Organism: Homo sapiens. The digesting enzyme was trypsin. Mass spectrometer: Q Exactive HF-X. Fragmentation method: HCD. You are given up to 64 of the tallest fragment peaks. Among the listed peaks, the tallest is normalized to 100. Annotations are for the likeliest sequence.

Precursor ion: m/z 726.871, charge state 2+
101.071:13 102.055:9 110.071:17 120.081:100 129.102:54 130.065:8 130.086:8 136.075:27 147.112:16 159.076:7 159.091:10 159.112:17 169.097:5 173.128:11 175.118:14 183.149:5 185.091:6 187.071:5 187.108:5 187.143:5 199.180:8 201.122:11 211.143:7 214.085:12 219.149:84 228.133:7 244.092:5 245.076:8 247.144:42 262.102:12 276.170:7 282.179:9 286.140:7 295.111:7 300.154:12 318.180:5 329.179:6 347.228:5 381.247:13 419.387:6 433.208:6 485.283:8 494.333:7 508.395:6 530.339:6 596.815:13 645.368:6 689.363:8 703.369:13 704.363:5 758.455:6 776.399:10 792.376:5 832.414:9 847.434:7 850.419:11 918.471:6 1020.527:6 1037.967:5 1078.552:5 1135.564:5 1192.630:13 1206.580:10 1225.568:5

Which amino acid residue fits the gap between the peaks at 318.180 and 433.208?
The distance between the peaks is 115.028, which fits the residue mass of aspartate (D), 115.027.

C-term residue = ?
That is glutamate (E).

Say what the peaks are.
y_2: 262.102
y_6: 703.369
y_7: 850.419
y_9: 1020.527
y_10: 1135.564
y_11: 1206.580
b_2: 247.144
b_3: 318.180
b_4: 433.208
b_10: 1078.552
y_2-H2O: 244.092
y_2-NH3: 245.076
y_7-H2O: 832.414
a_2: 219.149
int(AD-CO): 159.076
int(AD): 187.071
int(LN): 228.133
int(FK): 276.170
int(VAD): 286.140
int(KAE): 329.179
E immonium: 102.055
F immonium: 120.081

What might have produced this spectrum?
FVADGIFKAELNE
Certainty: 0.99

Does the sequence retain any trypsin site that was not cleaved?
Total missed: 1 (after K8).

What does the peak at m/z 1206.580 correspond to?
The peak at m/z 1206.580 is assigned to y_11, which represents the last 11 residues (ADGIFKAELNE), charge 1+.

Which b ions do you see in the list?
b2, b3, b4 and b10.

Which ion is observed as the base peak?
What appears at m/z 120.081 is F immonium, namely the immonium ion of phenylalanine.